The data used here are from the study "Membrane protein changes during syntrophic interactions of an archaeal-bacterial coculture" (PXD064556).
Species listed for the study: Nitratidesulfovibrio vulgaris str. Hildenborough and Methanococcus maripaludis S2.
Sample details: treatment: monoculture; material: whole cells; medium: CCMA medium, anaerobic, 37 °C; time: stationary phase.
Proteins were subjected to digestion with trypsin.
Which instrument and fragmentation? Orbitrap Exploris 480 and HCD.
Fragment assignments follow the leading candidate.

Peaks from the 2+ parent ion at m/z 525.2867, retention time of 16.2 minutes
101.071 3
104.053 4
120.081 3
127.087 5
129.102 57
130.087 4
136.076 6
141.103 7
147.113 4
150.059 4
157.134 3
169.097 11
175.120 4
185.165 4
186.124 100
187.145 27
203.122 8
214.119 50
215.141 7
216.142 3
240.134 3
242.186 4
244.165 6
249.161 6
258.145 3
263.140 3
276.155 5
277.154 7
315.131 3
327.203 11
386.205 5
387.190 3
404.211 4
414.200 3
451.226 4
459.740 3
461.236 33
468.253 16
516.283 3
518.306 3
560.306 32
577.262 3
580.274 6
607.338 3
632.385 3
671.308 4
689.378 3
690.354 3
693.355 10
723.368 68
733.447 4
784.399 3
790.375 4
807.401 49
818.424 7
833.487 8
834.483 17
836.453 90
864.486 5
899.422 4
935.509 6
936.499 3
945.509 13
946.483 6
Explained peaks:
ion	m/z
a2	186.124
y7	836.453
y6	723.368
y1-H2O	129.102
b2	214.119
y4	461.236
y5	560.306
b3	327.203
internal IY	277.154
internal IY-CO	249.161
imm(Y)	136.076
y2	276.155
y3-H2O	386.205
y1	147.113
y3	404.211
y1-NH3	130.087
y2-H2O	258.145
internal VGQE	414.200
imm(Q)	101.071
p-H2O^2	516.283
internal GQE	315.131
internal YV	263.140
y3-NH3	387.190
Best match: NVIYVGQEK (0.99)
Modifications: none; Theoretical neutral mass: 1048.5553 Da; Error: +3.4 ppm; Explained intensity: 63%; Bond coverage: 7 of 8; From protein: Acyl-CoA synthetases (AMP-forming)/AMP-acid ligases II related protein (MMP0566, Q6LZQ8); Residues the ladder does not order: N1-V2